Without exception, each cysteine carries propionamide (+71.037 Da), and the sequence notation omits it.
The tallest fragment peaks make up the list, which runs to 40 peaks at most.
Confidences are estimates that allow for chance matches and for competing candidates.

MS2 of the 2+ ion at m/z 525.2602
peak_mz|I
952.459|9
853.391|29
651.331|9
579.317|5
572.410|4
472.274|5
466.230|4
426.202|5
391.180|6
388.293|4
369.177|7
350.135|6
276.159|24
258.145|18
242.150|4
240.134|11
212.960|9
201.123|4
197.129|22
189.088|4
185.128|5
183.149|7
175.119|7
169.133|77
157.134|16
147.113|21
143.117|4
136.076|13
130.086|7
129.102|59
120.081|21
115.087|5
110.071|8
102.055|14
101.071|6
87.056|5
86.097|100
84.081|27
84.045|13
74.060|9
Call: PVSDFLDEK
How sure: 99%
Could also be: none found
Chemical formula: C47H72N10O17 | Precursor error: -1.8 ppm | Share of listed intensity explained: 75% | Bonds covered: 6 of 8 | Precursor neutral mass: 1048.506 Da
Annotation: 147.113 (y1); 276.159 (y2); 391.180 (y3); 651.331 (y5); 853.391 (y7); 952.459 (y8); 197.129 (b2); 129.102 (y1-H2O); 130.086 (y1-NH3); 258.145 (y2-H2O); 169.133 (a2); 350.135 (internal SDF); 84.045 (E-H2O immonium); 84.081 (K-NH3 immonium); 86.097 (L/I immonium); 102.055 (E immonium); 120.081 (F immonium)

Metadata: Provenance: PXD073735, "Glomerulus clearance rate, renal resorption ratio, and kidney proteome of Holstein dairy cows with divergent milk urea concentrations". The sample was obtained from Bos taurus. Experimental condition: strain: German Holstein; material: kidney cortex and medulla; medium: total mixed ration, 15% crude protein. Digest: trypsin. Instrument used: Q Exactive HF.